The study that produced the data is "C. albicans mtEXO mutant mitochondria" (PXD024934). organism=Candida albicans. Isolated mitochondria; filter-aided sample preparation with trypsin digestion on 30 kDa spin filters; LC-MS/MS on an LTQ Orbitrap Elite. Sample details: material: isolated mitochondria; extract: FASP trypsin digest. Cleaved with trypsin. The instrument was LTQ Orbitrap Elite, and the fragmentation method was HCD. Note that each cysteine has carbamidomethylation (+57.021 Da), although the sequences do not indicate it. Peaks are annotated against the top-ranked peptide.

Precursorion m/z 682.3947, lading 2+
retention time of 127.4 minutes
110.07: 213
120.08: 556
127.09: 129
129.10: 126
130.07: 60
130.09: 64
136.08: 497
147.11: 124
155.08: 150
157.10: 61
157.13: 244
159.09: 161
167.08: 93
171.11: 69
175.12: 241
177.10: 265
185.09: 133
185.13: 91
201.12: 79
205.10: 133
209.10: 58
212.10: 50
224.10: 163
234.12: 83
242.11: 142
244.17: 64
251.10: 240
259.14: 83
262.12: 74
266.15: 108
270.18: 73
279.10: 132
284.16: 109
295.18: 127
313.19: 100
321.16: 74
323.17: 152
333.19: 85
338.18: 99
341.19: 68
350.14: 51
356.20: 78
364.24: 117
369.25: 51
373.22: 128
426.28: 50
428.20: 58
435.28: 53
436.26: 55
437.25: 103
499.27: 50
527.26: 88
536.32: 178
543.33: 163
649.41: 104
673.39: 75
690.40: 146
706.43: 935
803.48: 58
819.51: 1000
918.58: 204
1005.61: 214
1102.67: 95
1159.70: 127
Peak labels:
y1 175.12
y2 338.18
y3 437.25
y4 536.32
y5 649.41
y6 706.43
y7 819.51
y8 918.58
y9 1005.61
y10 1102.67
y11 1159.70
b2 205.10
b3 262.12
y2-NH3 321.16
y10-NH3²⁺ 543.33
b5-H2O 428.20
b6-H2O 527.26
a2 177.10
a3 234.12
prec-H2O²⁺ 673.39
internal GP-CO 127.09
internal GP 155.08
internal PS-CO 157.10
internal PS-H2O 167.08
internal IG 171.11
internal PS 185.09
internal GPS-H2O 224.10
internal GPS 242.11
internal PSV-H2O 266.15
internal VIG 270.18
internal PSV 284.16
internal GPSV 341.19
internal GIVV 369.25
Imm-F 120.08
Imm-Y 136.08
Candidate peptides:
- GFGPSVIGIVVYR [0.99]
Molecular formula: C65H102N16O16
Monoisotopic mass: 1362.7660 Da
Error: +6.5 ppm
Intensity explained: 69%
Cleavages seen: 11 of 12
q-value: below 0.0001
From protein: ADP/ATP translocase (PET9, Q5A516)
Position in protein: 175-187
Measured neutral mass: 1362.775 Da
Order taken from the database: G1-F2